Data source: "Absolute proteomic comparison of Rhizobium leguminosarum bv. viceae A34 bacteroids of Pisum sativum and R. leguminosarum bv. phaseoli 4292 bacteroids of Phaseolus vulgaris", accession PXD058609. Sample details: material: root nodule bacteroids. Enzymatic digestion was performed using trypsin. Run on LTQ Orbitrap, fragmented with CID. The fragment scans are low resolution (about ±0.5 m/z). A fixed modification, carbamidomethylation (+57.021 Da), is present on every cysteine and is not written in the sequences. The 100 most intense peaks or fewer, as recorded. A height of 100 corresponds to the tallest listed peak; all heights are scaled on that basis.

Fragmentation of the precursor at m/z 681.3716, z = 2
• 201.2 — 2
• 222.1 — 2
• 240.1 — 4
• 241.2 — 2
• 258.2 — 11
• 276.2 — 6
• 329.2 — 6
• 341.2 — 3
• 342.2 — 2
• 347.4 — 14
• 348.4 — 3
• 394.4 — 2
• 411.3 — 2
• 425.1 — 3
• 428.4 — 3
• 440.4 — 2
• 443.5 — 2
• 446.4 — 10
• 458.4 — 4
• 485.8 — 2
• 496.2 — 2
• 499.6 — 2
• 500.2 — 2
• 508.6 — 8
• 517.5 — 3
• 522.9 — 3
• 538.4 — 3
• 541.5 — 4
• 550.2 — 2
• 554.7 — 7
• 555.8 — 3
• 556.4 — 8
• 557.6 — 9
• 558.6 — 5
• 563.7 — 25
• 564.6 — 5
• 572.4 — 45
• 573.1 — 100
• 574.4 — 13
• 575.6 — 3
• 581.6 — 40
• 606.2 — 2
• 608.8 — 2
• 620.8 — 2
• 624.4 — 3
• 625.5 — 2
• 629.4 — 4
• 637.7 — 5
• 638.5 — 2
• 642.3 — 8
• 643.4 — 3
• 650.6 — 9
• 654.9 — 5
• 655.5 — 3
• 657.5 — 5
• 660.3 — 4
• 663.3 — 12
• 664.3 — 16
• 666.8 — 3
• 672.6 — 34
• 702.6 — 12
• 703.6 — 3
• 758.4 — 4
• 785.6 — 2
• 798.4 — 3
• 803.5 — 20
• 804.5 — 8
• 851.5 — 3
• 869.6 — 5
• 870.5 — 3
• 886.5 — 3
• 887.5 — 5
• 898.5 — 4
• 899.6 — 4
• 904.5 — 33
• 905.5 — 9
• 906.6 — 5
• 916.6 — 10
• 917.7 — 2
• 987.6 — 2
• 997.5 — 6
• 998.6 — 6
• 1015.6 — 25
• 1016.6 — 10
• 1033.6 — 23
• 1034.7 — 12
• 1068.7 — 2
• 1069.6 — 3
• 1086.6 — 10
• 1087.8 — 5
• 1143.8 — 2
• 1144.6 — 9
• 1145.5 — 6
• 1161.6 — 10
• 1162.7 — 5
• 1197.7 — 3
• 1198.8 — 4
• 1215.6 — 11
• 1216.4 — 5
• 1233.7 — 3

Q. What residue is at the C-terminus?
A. Residue: lysine (K).

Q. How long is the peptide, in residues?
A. Its length is 12 residues.

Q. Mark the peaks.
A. 276.2: y2 +EK, 347.4: y3 +A, 446.4: y4 +V, 574.4: y5 +Q, 702.6: y6 +K, 803.5: y7 +T, 904.5: y8 +T, 1033.6: y9 +E, 1161.6: y10 +Q, 581.6: y10 2+, 201.2: b2 +SI, 458.4: b4 +QE, 660.3: b6 +TT, 916.6: b8 +KQ, 1015.6: b9 +V, 1086.6: b10 +A, 1215.6: b11 +E, 258.2: y2-H2O, 556.4: y5-H2O, 886.5: y8-H2O, 887.5: y8-NH3, 1144.6: y10-NH3, 572.4: y10-H2O 2+, 642.3: b6-H2O, 898.5: b8-H2O, 997.5: b9-H2O, 1068.7: b10-H2O, 1069.6: b10-NH3, 1197.7: b11-H2O, 987.6: a9, 672.6: parent-H2O 2+, 575.6: y5 isotope, 703.6: y6 isotope, 804.5: y7 isotope, 905.5: y8 isotope, 917.7: b8 isotope, 1034.7: y9 isotope, 1087.8: b10 isotope, 1145.5: y10-NH3 isotope, 1162.7: y10 isotope, 1216.4: b11 isotope

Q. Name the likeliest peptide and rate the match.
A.
- SIQETTKQVAEK: 0.99